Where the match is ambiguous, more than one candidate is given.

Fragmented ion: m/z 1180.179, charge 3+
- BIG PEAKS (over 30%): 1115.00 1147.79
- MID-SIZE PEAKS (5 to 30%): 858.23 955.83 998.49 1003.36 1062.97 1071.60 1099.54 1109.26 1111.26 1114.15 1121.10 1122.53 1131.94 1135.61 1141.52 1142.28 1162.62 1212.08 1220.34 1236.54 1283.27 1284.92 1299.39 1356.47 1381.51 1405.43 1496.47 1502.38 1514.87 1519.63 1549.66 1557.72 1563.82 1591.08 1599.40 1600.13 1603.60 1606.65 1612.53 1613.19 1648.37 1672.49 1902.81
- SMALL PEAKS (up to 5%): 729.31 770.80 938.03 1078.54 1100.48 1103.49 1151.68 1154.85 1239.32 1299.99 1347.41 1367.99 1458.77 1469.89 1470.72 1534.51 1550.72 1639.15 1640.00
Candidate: VVKPT(+79.97)PIADHDS(+79.97)ESDDEEDSLELQEVWAPK
Confidence: 50%
Also possible: VVKPT(+79.97)PIADHDSES(+79.97)DDEEDSLELQEVWAPK (25%); VVKPTPIADHDS(+79.97)ES(+79.97)DDEEDSLELQEVWAPK (15%)
Precursor neutral mass: 3537.515 Da
Labelled peaks for the first candidate: parent-H3PO4+++ (1147.79); b20-H3PO4++ (1115.00); b27++ (1612.53); y27++ (1606.65); b28-H3PO4++ (1599.40); b13 (1549.66); b26++ (1519.63); y27-H3PO4++ (1557.72); b28++ (1648.37); b24++ (1405.43); b27-H3PO4++ (1563.82); y9 (1099.54); y28+++ (1114.15); b18++ (1062.97); b17++ (998.49); b24-H3PO4++ (1356.47); b22++ (1284.92); y16 (1902.81); y9 isotope (1100.48); b13 isotope (1550.72); y6 (729.31)

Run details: Species of origin: Mus musculus. Sample details: run type: fraction series; material: testis; extract: phosphopeptides, SCX-IMAC enrichment; fraction: 11. For digestion, trypsin was used. The peptide ions were fragmented by CID; the mass spectrometer was LTQ Orbitrap. Fragment tolerance: 0.5 m/z.